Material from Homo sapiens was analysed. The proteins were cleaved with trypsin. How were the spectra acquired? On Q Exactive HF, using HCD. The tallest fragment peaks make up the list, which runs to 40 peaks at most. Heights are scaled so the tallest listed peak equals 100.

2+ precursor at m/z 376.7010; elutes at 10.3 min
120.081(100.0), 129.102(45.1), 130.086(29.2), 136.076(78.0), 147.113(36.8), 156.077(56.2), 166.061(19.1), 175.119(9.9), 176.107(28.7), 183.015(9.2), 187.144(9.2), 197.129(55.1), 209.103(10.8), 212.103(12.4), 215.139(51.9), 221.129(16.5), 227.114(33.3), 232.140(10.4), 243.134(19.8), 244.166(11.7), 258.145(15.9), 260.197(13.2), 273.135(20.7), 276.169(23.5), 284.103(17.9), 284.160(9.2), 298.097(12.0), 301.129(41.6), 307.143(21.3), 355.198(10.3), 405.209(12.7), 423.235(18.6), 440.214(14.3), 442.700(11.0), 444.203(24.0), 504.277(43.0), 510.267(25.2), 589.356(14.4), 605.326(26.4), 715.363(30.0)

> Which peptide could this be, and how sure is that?
1. LESPVAH: 98%

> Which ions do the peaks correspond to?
{"y1": 156.08, "a2": 215.14, "y2": 227.11, "y5": 510.27, "b2": 243.13, "y4": 423.24, "y2-H2O": 209.10}